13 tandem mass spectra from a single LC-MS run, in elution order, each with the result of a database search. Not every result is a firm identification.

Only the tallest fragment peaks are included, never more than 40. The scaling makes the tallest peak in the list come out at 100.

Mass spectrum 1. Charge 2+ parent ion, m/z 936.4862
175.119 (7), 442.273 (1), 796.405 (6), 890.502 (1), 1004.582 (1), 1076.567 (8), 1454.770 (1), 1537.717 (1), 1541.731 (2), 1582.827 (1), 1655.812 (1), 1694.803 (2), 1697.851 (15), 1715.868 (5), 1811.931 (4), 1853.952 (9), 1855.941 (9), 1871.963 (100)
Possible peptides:
1) [TMTpro]-HALLEADVAAHQDR and a sodium ion in place of a proton (+21.982 Da), position not fixed by the fragments - 40%
Matched peaks:
- y1, 175.119
- b1, 442.273
- y7, 796.405
- b5, 890.502
- b7, 1076.567
- b11, 1454.770
- b12, 1582.827
- b13, 1697.851
- precursor, 1871.963

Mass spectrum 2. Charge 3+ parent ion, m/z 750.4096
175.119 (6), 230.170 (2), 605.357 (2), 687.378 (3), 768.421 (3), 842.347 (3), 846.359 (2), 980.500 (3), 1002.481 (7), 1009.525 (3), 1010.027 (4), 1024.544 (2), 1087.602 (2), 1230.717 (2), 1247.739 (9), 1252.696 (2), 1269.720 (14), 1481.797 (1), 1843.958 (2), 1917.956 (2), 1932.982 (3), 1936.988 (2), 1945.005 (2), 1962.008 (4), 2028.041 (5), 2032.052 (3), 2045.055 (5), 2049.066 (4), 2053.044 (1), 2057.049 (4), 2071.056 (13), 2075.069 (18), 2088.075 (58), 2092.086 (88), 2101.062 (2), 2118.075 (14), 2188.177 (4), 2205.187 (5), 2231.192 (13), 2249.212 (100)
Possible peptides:
1) [TMTpro]-TQAYPDQK[TMTpro]PGTSGLR, carrying a sodium ion in place of a proton (+21.982 Da) at an undetermined site - 40%
Matched peaks:
- y1, 175.119
- b3, 605.357
- y7, 687.378
- b4, 768.421
- b6, 1002.481
- y9-NH3, 1230.717
- y9, 1247.739
- y11, 1481.797
- y14, 1843.958
- b13-NH3, 1945.005
- b13, 1962.008
- precursor, 2249.212

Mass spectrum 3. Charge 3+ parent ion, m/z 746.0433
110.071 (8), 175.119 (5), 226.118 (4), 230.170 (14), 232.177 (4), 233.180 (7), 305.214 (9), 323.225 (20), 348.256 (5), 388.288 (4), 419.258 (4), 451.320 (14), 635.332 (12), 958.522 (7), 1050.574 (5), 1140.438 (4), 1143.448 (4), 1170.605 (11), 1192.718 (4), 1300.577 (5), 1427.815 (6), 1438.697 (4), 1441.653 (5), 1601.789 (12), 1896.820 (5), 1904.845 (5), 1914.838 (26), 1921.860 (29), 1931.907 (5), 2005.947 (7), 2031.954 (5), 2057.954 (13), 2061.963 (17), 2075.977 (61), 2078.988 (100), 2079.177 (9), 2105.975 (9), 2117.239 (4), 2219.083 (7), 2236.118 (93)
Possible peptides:
1) [TMTpro]-NTDQATMPDNTAAQK[TMTpro] with a sodium ion in place of a proton (+21.982 Da) (unlocalised) - 40%
Matched peaks:
- intact tag, 305.214
- b1, 419.258
- y1, 451.320
- b3, 635.332
- y8, 1170.605
- b9, 1300.577
- y12, 1601.789
- precursor, 2236.118

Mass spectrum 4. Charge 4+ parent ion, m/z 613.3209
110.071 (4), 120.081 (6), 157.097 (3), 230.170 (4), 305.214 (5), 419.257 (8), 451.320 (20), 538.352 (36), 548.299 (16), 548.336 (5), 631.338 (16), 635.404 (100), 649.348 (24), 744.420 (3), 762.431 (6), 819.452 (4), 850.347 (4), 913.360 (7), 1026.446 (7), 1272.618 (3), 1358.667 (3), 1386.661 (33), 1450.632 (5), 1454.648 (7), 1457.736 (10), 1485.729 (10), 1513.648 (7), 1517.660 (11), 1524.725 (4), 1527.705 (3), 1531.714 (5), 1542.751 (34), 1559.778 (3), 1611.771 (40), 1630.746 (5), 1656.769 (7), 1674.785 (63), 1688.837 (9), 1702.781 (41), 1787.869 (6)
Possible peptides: unknown

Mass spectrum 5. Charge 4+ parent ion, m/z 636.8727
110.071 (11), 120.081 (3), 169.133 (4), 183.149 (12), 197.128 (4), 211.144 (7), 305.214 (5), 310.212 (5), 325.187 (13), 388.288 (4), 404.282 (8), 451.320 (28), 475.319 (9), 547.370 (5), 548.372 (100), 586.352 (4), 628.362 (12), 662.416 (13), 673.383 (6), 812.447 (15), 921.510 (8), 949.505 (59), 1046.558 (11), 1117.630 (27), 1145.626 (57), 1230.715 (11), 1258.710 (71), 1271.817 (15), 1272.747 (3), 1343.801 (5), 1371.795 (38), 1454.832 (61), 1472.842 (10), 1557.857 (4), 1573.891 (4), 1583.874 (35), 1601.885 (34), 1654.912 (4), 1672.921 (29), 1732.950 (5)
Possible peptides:
1) [TMTpro]-VAPE[Dehydrated]EHPVLLTEAPLNPK[TMTpro] - 45%
2) [TMTpro]-VAPEE[Dehydrated]HPVLLTEAPLNPK[TMTpro] - 45%
The doubt is over which residue is modified.
Matched peaks (first sequence):
- immonium H, 110.071
- int(PV-CO), 169.133
- int(PL-CO), 183.149
- int(PV), 197.128
- int(PL), 211.144
- intact tag, 305.214
- int(PVL), 310.212
- int(PLN), 325.187
- b1, 404.282
- y1, 451.320
- b2, 475.319
- y2, 548.372
- y3, 662.416
- b5, 812.447
- a6, 921.510
- b6, 949.505
- b7, 1046.558
- a8, 1117.630
- b8, 1145.626
- a9, 1230.715
- b9, 1258.710
- a10, 1343.801
- b10, 1371.795
- b11-H2O, 1454.832
- b11, 1472.842
- a12, 1573.891
- b12-H2O, 1583.874
- b12, 1601.885
- b13-H2O, 1654.912
- b13, 1672.921

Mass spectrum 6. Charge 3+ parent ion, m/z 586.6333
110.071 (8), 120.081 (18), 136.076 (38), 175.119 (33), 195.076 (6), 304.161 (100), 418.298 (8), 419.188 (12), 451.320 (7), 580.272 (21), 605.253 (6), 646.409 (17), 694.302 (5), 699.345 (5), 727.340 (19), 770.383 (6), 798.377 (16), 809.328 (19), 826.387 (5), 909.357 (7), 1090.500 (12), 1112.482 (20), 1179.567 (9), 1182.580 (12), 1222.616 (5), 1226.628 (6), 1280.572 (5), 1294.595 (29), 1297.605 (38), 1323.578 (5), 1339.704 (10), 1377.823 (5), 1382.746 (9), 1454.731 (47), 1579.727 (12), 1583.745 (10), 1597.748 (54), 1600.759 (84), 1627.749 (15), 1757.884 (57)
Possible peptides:
1) [TMTpro]-ILDSVGIEADDER and a sodium ion in place of a proton (+21.982 Da), position not fixed by the fragments - 90%
Matched peaks:
- y1, 175.119
- y2, 304.161
- b1, 418.298
- y3, 419.188
- y5, 605.253
- b3, 646.409
- y8-NH3, 909.357
- y10, 1112.482
- y12-NH3, 1323.578
- b10, 1339.704
- b11, 1454.731
- precursor, 1757.884

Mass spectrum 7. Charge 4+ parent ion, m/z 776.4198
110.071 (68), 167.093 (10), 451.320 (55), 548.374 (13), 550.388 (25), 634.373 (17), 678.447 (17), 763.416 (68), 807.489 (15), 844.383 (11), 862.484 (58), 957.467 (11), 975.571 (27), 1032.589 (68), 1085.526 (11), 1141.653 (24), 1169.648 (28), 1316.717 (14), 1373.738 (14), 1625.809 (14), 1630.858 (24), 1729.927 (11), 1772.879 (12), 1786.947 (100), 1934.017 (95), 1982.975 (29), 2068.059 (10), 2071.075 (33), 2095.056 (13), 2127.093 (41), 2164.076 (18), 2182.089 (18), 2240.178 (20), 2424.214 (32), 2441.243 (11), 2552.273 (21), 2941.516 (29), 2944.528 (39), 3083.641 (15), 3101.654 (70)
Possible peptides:
1) [TMTpro]-TVEEVLGHFGVNESTGLSLEQVK[TMTpro] + a sodium ion in place of a proton (+21.982 Da) (site open) - 90%
Matched peaks:
- immonium H, 110.071
- y1, 451.320
- y2, 550.388
- b3, 634.373
- y3, 678.447
- b4, 763.416
- y4, 807.489
- b5, 862.484
- b6, 975.571
- b7, 1032.589
- a8, 1141.653
- b8, 1169.648
- b9, 1316.717
- b10, 1373.738
- y12, 1630.858
- y13, 1729.927
- y14, 1786.947
- y15, 1934.017
- b16, 1982.975
- y16, 2071.075

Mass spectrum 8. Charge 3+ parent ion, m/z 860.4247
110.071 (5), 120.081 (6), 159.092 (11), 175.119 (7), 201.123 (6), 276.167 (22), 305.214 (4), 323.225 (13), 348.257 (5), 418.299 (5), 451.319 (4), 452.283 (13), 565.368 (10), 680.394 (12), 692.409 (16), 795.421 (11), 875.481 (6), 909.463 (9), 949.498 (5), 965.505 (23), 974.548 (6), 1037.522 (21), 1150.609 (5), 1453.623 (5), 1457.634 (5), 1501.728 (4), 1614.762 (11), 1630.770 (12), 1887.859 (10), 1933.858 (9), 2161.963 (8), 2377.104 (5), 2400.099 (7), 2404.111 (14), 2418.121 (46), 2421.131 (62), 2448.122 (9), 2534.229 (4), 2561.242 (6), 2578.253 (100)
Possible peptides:
1) [TMTpro]-IVEMGDENATLDGTDVLFTGR with a sodium ion in place of a proton (+21.982 Da); the site is not settled - 40%
Matched peaks:
- immonium F, 120.081
- y1, 175.119
- intact tag, 305.214
- b1, 418.299
- y6, 692.409
- b6, 949.498
- y9, 965.505
- b12, 1614.762
- y15, 1630.770
- b15, 1887.859
- y18, 1933.858
- y20, 2161.963

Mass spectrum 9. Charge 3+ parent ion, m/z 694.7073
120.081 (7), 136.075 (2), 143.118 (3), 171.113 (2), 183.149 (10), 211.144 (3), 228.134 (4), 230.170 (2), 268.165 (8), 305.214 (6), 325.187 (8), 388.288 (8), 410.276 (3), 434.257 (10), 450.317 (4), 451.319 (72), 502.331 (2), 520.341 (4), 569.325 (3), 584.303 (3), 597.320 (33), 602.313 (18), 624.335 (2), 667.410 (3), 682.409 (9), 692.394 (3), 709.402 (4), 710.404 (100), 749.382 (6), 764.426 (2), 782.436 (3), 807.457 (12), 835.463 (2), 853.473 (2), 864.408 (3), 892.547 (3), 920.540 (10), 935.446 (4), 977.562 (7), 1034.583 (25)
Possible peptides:
1) [TMTpro]-EYLPIGGLADFC[Trioxidation]K[TMTpro] - 90%
Mass error: +0.0 ppm
Matched peaks:
- immonium F, 120.081
- immonium Y, 136.075
- int(IG-CO), 143.118
- int(IG), 171.113
- int(LP-CO), 183.149
- int(LP), 211.144
- int(IGG), 228.134
- int(PIG), 268.165
- intact tag, 305.214
- int(PIGG), 325.187
- b1, 434.257
- y1, 451.319
- a2, 569.325
- y2-H2O, 584.303
- b2, 597.320
- y2, 602.313
- a3, 682.409
- b3-H2O, 692.394
- b3, 710.404
- y3, 749.382
- b4, 807.457
- y4, 864.408
- a5, 892.547
- b5, 920.540
- y5, 935.446
- b6, 977.562
- b7, 1034.583

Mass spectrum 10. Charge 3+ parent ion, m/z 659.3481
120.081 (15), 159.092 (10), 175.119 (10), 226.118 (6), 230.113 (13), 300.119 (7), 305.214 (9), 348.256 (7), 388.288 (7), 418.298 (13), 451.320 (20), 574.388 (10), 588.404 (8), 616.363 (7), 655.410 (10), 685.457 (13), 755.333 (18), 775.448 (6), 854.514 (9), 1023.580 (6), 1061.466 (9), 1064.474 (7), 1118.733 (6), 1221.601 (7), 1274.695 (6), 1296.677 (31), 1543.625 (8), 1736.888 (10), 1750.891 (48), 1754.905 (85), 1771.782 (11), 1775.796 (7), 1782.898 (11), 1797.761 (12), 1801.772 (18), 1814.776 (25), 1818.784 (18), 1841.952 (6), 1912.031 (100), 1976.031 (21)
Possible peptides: no confident match

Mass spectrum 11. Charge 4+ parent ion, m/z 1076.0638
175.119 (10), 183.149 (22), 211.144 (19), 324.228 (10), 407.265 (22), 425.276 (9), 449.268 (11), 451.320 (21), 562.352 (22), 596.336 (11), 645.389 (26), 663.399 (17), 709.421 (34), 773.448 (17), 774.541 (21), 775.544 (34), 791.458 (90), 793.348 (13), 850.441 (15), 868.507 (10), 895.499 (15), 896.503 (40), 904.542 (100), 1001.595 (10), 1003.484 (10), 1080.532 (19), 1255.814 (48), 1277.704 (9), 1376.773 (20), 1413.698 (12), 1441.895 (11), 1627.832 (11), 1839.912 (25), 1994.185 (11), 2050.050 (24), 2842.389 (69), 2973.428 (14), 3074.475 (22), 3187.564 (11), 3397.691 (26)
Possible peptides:
1) [TMTpro]-GSITQIPILTMPNDDITHPIPDLTGYITEGQIYVDR - 90%
Mass error: -0.0 ppm
Matched peaks:
- y1, 175.119
- int(IP-CO), 183.149
- int(IP), 211.144
- int(IPI), 324.228
- int(PILT), 425.276
- b2, 449.268
- b3, 562.352
- b4-H2O, 645.389
- b4, 663.399
- b5-H2O, 773.448
- b5, 791.458
- y7, 850.441
- b6, 904.542
- b7, 1001.595
- y9, 1080.532
- y12, 1413.698
- y14, 1627.832
- y16, 1839.912
- y18, 2050.050
- y25, 2842.389
- y26, 2973.428
- y27, 3074.475
- y28, 3187.564
- y30, 3397.691

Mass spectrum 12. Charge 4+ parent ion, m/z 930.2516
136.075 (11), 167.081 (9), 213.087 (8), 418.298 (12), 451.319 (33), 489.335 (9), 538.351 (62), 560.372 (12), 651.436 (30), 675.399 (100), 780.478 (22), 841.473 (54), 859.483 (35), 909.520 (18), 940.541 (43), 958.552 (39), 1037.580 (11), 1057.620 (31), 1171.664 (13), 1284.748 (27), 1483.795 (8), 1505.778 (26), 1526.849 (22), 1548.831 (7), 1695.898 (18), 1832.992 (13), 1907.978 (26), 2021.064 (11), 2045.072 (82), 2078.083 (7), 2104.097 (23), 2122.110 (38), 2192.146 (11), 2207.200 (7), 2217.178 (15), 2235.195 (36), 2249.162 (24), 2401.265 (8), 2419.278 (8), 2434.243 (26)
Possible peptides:
1) [TMTpro]-LAADPSVVNLGQGFPDITLPSYVQEELSK[TMTpro] with a sodium ion in place of a proton (+21.982 Da); the site is not settled - 90%
Matched peaks:
- immonium Y, 136.075
- int(DP), 213.087
- b1, 418.298
- y1, 451.319
- b2, 489.335
- y2, 538.351
- b3, 560.372
- y3, 651.436
- b4, 675.399
- y4, 780.478
- b6-H2O, 841.473
- b6, 859.483
- y5, 909.520
- b7-H2O, 940.541
- b7, 958.552
- y6, 1037.580
- b8, 1057.620
- b9, 1171.664
- b10, 1284.748
- y10, 1483.795
- b13, 1526.849
- b16, 1907.978
- b17, 2021.064
- y15, 2045.072
- b18-H2O, 2104.097
- b18, 2122.110
- y16, 2192.146
- a19, 2207.200
- b19-H2O, 2217.178
- b19, 2235.195
- y17, 2249.162
- b21-H2O, 2401.265
- b21, 2419.278
- y19, 2434.243

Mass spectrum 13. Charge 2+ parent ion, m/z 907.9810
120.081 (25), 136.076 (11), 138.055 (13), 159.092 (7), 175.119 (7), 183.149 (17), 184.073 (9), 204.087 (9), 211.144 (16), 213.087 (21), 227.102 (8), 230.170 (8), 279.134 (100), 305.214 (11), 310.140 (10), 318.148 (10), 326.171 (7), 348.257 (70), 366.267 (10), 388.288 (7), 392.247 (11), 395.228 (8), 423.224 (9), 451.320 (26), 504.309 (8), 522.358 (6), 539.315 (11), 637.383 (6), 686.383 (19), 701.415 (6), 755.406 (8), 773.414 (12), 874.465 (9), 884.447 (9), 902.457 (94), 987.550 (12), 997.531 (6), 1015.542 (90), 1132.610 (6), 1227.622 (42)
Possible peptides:
1) [TMTpro]-SFFSELPDPLVPY - 99%
Mass error: +0.6 ppm
Matched peaks:
- immonium F, 120.081
- immonium Y, 136.076
- int(LP-CO), 183.149
- int(LP), 211.144
- int(PD), 213.087
- y2, 279.134
- intact tag, 305.214
- int(PDP), 310.140
- int(LPD), 326.171
- b1, 392.247
- int(LPDP), 423.224
- b2, 539.315
- b3, 686.383
- b4-H2O, 755.406
- b4, 773.414
- a5, 874.465
- b5-H2O, 884.447
- b5, 902.457
- a6, 987.550
- b6-H2O, 997.531
- b6, 1015.542
- b8, 1227.622

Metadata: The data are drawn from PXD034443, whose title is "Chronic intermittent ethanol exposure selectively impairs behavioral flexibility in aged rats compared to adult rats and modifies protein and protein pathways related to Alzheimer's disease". Source organism: Rattus norvegicus. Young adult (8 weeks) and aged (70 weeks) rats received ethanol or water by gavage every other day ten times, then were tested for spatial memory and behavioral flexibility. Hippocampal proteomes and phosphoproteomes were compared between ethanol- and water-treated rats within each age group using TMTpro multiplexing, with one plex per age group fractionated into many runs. Sample conditions: material: hippocampus; time: aged (70 weeks old at start); tmt mix: ethanol gavage and water gavage rats; fraction: 17. Enzymatic digestion was performed using trypsin. Instrument of acquisition: Q Exactive HF.